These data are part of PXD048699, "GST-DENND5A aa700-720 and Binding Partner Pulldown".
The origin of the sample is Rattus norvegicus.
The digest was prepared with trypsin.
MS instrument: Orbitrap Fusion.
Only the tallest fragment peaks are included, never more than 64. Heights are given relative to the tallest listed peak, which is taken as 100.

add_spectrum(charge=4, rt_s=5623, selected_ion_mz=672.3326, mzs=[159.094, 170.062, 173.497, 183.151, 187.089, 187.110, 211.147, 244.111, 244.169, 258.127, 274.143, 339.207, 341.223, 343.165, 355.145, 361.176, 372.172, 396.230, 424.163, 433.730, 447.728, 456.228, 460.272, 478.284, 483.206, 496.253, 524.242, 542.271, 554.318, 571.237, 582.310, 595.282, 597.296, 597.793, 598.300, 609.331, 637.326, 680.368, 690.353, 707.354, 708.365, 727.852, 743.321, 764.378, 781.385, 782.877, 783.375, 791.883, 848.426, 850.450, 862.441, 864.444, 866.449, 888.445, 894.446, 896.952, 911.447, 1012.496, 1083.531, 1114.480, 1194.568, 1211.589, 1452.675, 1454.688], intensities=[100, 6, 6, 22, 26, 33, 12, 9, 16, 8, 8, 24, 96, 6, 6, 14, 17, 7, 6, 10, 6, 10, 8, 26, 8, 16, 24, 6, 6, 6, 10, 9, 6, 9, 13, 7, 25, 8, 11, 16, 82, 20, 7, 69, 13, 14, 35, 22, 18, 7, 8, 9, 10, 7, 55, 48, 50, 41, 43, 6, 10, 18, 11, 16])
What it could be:
- SSK(+58.01)YIAWPLQGWQATFGGGDHPPK | 0.70
Measured neutral mass: 2685.301 Da
Peak labels: [(244.17, "y2"), (341.22, "y3"), (478.28, "y4"), (707.35, "y7"), (764.38, "y8"), (911.45, "y9"), (456.23, "y9^2"), (1012.50, "y10"), (1083.53, "y11"), (542.27, "y11^2"), (1211.59, "y12"), (1454.69, "y14"), (727.85, "y14^2"), (791.88, "y15^2"), (848.43, "y16^2"), (896.95, "y17^2"), (598.30, "y17^3"), (361.18, "b3"), (524.24, "b4"), (637.33, "b5"), (708.37, "b6"), (894.45, "b7"), (447.73, "b7^2"), (496.25, "b8^2"), (888.45, "b15^2"), (460.27, "y4-H2O"), (1194.57, "y12-NH3"), (597.30, "y12-H2O^2"), (597.79, "y12-NH3^2"), (782.88, "y15-H2O^2"), (783.38, "y15-NH3^2"), (343.17, "b3-H2O"), (690.35, "b6-H2O"), (609.33, "a5"), (680.37, "a6"), (866.45, "a7"), (183.15, "int PL-CO"), (211.15, "int PL"), (244.11, "int GW"), (258.13, "int AW"), (274.14, "int SK(+58.01)"), (339.21, "int PLQ"), (372.17, "int QGW"), (396.23, "int PLQG"), (582.31, "int PLQGW"), (159.09, "imm(W)")]